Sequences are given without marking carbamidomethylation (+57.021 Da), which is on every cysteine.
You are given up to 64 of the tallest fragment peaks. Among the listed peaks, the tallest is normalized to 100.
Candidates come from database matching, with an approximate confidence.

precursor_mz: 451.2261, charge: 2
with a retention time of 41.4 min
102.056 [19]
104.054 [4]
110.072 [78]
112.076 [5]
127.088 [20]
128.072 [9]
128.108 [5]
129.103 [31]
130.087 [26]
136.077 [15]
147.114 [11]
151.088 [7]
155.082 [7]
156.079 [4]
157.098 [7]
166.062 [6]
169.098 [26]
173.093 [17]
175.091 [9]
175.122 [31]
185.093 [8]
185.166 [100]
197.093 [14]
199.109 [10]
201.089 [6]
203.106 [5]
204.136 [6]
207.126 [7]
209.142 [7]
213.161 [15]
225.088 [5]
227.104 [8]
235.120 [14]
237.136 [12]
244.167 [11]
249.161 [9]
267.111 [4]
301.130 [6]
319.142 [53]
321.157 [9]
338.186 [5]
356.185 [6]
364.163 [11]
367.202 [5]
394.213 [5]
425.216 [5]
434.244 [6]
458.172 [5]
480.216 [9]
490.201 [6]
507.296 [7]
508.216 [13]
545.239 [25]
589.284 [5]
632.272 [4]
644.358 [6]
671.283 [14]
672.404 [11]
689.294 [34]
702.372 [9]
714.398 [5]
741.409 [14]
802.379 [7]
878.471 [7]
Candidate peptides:
- VIGSPEHY	confident, 99%
Mods: none
Calculated mass: 900.4341 Da
Share of listed intensity explained: 44%
Cleavages seen: 5 of 7
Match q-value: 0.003
Precursor neutral mass: 900.438 Da
Cleavage: one end was not made by the enzyme
Order taken from the database: P5-E6, H7-Y8
Fragment annotation: 102.056 [E immonium], 110.072 [H immonium], 136.077 [Y immonium], 185.166 [a2], 213.161 [b2], 301.130 [y2-18], 319.142 [y2], 364.163 [internal-PEH], 545.239 [y4], 632.272 [y5], 671.283 [y6-18], 689.294 [y6], 802.379 [y7]

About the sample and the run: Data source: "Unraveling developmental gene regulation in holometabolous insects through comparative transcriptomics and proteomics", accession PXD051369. Derived from Bombyx mori. Experimental condition: material: whole animal; time: egg, freshly laid (white); stage: egg. For digestion, trypsin was used. Instrument and fragmentation method: Orbitrap Exploris 480, HCD.